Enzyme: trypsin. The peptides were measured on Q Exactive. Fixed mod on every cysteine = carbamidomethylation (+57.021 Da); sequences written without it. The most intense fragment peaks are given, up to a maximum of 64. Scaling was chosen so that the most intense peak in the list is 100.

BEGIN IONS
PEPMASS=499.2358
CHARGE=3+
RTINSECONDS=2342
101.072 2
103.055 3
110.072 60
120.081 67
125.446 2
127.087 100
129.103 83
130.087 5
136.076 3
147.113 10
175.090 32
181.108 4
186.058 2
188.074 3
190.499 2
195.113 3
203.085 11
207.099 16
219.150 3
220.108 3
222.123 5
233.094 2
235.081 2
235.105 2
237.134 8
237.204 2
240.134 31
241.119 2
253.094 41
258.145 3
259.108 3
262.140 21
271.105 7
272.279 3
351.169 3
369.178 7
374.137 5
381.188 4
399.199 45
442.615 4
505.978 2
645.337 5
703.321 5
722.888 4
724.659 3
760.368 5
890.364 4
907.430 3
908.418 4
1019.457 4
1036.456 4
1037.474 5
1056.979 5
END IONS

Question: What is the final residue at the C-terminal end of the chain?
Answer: Lysine, i.e. K.

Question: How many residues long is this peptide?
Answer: It contains 12 residues.

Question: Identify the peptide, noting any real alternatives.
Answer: AMEKEFDFVHDK
Probability: 99%

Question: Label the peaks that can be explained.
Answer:
y1 +K: 147.113
y2 +D: 262.140
y3 +H: 399.199
y5 +FV: 645.337
y6 +D: 760.368
y7 +F: 907.430
b2 +AM: 203.085
y1-H2O: 129.103
y1-NH3: 130.087
y3-H2O: 381.188
y8-NH3: 1019.457
a2: 175.090
internal VH: 237.134
internal EK-H2O: 240.134
internal HD: 253.094
internal EK: 258.145
immonium H: 110.072
immonium F: 120.081